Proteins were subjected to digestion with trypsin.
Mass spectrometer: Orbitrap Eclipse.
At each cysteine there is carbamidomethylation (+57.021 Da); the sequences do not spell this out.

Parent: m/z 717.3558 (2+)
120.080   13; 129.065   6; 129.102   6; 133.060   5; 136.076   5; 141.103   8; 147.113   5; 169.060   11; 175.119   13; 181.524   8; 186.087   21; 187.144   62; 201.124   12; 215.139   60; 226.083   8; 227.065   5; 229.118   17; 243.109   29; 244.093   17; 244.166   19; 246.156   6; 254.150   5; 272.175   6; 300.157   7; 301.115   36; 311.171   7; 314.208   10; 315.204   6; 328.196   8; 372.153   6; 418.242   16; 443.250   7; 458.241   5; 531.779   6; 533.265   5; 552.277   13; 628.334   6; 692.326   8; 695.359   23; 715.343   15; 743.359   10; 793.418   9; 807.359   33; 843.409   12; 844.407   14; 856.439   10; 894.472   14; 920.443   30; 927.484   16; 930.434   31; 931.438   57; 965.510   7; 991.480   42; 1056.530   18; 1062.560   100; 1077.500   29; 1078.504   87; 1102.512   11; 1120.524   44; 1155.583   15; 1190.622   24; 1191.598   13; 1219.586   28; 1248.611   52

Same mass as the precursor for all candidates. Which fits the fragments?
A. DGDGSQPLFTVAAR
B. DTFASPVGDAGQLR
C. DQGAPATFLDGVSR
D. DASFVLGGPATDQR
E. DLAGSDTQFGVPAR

Choice C, DQGAPATFLDGVSR. How many b and y ions does each candidate match? 2 for A, 1 for B, 12 for C, 2 for D and 4 for E.

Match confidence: 99%
Explained peaks: 175.119: y1, 418.242: y4, 533.265: y5, 793.418: y7, 894.472: y8, 965.510: y9, 1062.560: y10, 531.779: y10 2+, 1190.622: y12, 244.093: b2, 301.115: b3, 372.153: b4, 628.334: y6-H2O, 226.083: b2-H2O, 227.065: b2-NH3, 120.080: F immonium
Probably mixed in: TLVEALDTM(ox)EAPK, 2+, precursor 717.36. Ions: 147.113: y1, 215.139: b2, 244.166: y2, 314.208: b3, 315.204: y3, 443.250: b4, 692.326: y6, 807.359: y7, 920.443: y8, 991.480: y9, 1120.524: y10, 1219.586: y11